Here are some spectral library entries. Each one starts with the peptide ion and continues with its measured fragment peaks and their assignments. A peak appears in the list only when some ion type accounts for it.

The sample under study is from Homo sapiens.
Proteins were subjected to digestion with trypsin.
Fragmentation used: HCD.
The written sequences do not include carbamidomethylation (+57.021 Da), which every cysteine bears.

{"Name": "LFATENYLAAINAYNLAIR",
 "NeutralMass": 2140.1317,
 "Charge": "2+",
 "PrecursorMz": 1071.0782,
 "m_z": [120.082, 136.076, 175.120, 233.166, 249.160, 261.161, 277.156, 278.114, 288.205, 332.199, 345.142, 359.242, 391.200, 407.162, 415.237, 433.248, 472.326, 508.206, 544.284, 586.368, 659.308, 749.438, 820.474, 822.370, 839.400, 917.487, 934.514, 952.482, 1006.506, 1023.519, 1047.598, 1077.533, 1094.546, 1118.632, 1189.676, 1302.760, 1465.828, 1579.876, 1708.918, 1809.946, 1881.001],
 "intensity": [10, 15, 14, 13, 3, 15, 4, 3, 7, 9, 6, 11, 5, 6, 6, 16, 5, 4, 6, 13, 13, 15, 17, 15, 13, 8, 71, 6, 6, 4, 54, 6, 6, 93, 100, 62, 21, 20, 11, 4, 4],
 "assignment": ["imm. F", "imm. Y", "y1", "a2", "int YL-CO", "b2", "int YL", "int NY", "y2", "b3", "int TEN", "y3", "int NYL", "int ENY", "b4-H2O", "b4", "y4", "int TENY", "b5-H2O", "y5", "b6-NH3", "y6", "y7", "b7-NH3", "b7", "y8-NH3", "y8", "b8", "b9-NH3", "b9", "y9", "b10-NH3", "b10", "y10", "y11", "y12", "y13", "y14", "y15", "y16", "y17"]}
Match confidence: confident, 99%

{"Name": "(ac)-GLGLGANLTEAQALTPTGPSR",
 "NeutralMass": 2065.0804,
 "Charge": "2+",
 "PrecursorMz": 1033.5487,
 "m_z": [171.112, 175.119, 199.106, 213.123, 215.139, 228.134, 270.145, 355.234, 356.194, 359.202, 383.229, 416.226, 440.251, 511.289, 596.309, 597.303, 614.325, 625.329, 697.358, 715.373, 738.414, 821.451, 822.439, 828.457, 839.461, 899.494, 950.495, 1022.519, 1024.543, 1027.549, 1098.593, 1227.630, 1238.641, 1328.682, 1441.757, 1442.768, 1683.868],
 "intensity": [1, 5, 1, 5, 1, 2, 36, 2, 8, 2, 22, 8, 31, 15, 4, 2, 100, 8, 2, 59, 47, 5, 5, 19, 5, 21, 5, 2, 2, 16, 19, 15, 13, 24, 5, 5, 6],
 "assignment": ["int LG", "y1", "int TP", "b2", "int LT", "int NL", "b3", "a4", "int LGAN", "y3", "b4", "y4", "b5", "b6", "y6-H2O", "y6-NH3", "y6", "b7", "y7-H2O", "y7", "b8", "b9-H2O", "b9-NH3", "y8", "b9", "y9", "b10-H2O", "b11-NH3", "prec-H2O++", "y10", "y11", "y12", "b13", "y13", "y14", "y14 M+1", "y17"]}
Match confidence: confident, 99%

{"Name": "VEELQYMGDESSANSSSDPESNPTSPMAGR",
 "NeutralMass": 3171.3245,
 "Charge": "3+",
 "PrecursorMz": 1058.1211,
 "m_z": [129.067, 136.076, 157.109, 158.093, 171.113, 175.120, 181.098, 199.109, 201.108, 201.124, 202.084, 215.116, 227.103, 229.102, 229.120, 232.142, 241.084, 242.151, 259.094, 286.151, 296.125, 300.140, 303.179, 304.096, 314.136, 353.185, 354.167, 358.163, 371.193, 372.181, 408.707, 428.181, 443.253, 471.245, 514.249, 531.274, 599.308, 600.293, 601.283, 618.306, 622.292, 719.357, 762.370, 798.399, 816.408, 893.410, 930.452, 1017.486, 1146.526, 1225.567, 1243.578],
 "intensity": [2, 2, 1, 3, 2, 8, 2, 9, 2, 9, 1, 2, 14, 3, 12, 14, 4, 6, 5, 2, 2, 2, 10, 2, 5, 6, 2, 13, 4, 5, 2, 6, 1, 9, 6, 100, 2, 2, 2, 28, 7, 11, 2, 6, 91, 5, 13, 15, 4, 2, 16],
 "assignment": ["int AG", "imm. Y", "y1-H2O", "y1-NH3", "int PT-CO", "y1", "int PT-H2O", "int PT", "int PM-CO", "a2", "int NS", "y2-NH3", "int PE", "int PM", "b2", "y2", "int EE-H2O", "int LQ", "int EE", "y3-NH3", "int PES-H2O", "int PMA", "y3", "int MGD", "int PES", "int ELQ-H2O", "int EEL-H2O", "b3", "int ELQ", "int EEL", "y8++", "int PESN", "a4", "b4", "y5-NH3", "y5", "b5", "y6-H2O", "y6-NH3", "y6", "y12++", "y7", "b6", "y8-H2O", "y8", "b7", "y9", "y10", "y11", "y12-H2O", "y12"]}
Match confidence: confident, 99%